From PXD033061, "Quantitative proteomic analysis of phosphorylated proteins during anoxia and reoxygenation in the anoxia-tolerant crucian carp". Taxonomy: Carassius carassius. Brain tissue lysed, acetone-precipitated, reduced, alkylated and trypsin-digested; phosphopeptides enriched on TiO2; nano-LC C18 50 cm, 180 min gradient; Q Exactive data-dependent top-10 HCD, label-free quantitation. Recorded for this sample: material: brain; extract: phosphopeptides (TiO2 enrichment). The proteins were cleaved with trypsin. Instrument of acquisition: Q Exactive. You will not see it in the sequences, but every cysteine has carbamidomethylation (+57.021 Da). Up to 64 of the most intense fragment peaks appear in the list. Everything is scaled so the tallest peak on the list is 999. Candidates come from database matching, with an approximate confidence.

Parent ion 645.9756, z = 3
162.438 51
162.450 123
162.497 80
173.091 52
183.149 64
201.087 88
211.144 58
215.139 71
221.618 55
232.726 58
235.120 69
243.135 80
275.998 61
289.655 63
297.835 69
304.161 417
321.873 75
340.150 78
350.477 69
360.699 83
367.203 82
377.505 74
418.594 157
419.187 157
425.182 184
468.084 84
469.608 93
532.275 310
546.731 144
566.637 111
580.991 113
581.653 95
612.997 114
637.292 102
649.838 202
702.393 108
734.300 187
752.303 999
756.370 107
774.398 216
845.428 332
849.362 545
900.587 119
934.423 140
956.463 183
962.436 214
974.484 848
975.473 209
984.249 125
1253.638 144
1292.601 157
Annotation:
* 173.091 = b3²⁺
* 183.149 = internal PI-CO
* 201.087 = internal EA
* 211.144 = internal PI
* 215.139 = internal IE-CO
* 243.135 = internal IE
* 304.161 = y2
* 419.187 = y3
* 425.182 = b7²⁺
* 532.275 = y4
* 637.292 = b11-H2O²⁺
* 734.300 = b6-H2O
* 752.303 = b6
* 774.398 = y6
* 845.428 = y7
* 849.362 = b7
* 956.463 = y8-H2O
* 962.436 = b8
* 974.484 = y8
Peptide call: MRGYEDPIEAELIDER
Assignment confidence: 0.99
Mods: none
Molecular formula: C82H130N22O30S
Calculated mass: 1934.9044 Da
Matched intensity: 61%
Bond coverage: 9 of 15
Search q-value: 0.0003
Neutral mass: 1934.905 Da
Stretches of unproven order: M1-G3, Y4-D6, E11-L12, E15-R16